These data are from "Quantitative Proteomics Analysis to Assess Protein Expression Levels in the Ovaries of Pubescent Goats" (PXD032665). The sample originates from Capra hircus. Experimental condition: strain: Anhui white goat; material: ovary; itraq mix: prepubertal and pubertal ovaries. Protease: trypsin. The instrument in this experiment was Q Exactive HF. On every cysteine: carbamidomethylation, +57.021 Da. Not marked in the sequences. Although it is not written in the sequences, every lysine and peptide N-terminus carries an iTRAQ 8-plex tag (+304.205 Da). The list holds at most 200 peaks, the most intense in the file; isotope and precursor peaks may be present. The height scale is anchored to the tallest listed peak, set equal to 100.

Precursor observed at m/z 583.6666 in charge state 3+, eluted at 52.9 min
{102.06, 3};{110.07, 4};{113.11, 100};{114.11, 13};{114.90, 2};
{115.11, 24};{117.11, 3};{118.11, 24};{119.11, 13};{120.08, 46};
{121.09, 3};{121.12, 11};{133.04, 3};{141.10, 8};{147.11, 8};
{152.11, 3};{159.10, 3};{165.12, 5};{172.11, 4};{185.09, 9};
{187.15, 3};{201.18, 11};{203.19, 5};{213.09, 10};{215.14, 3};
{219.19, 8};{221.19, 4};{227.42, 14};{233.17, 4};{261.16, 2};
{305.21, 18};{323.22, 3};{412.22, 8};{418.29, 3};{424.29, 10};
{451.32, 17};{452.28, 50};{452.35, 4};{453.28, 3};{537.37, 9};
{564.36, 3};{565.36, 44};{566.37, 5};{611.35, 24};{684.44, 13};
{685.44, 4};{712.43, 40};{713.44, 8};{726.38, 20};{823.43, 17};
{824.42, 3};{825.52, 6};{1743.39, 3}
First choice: FLFLTPDCK, probability 0.99
Monoisotopic mass: 1747.9792 Da; Precursor error: -0.7 ppm; Measured neutral mass: 1747.978 Da
Fragment ions: 451.32 -> y1 +K, 611.35 -> y2 +C, 726.38 -> y3 +D, 823.43 -> y4 +P, 412.22 -> y4 2+, 452.28 -> b1 +F, 565.36 -> b2 +L, 712.43 -> b3 +F, 825.52 -> b4 +L, 424.29 -> a1, 537.37 -> a2, 684.44 -> a3, 185.09 -> PD-CO internal, 213.09 -> PD internal, 215.14 -> LT internal, 233.17 -> LF-CO internal, 261.16 -> LF internal, 133.04 -> imm(C(cam)), 305.21 -> cleaved tag, 113.11 -> reporter, 114.11 -> reporter, 115.11 -> reporter, 117.11 -> reporter, 118.11 -> reporter, 119.11 -> reporter, 121.12 -> reporter, 453.28 -> b1 M+1, 566.37 -> b2 M+1, 685.44 -> a3 M+1, 713.44 -> b3 M+1, 824.42 -> y4 M+1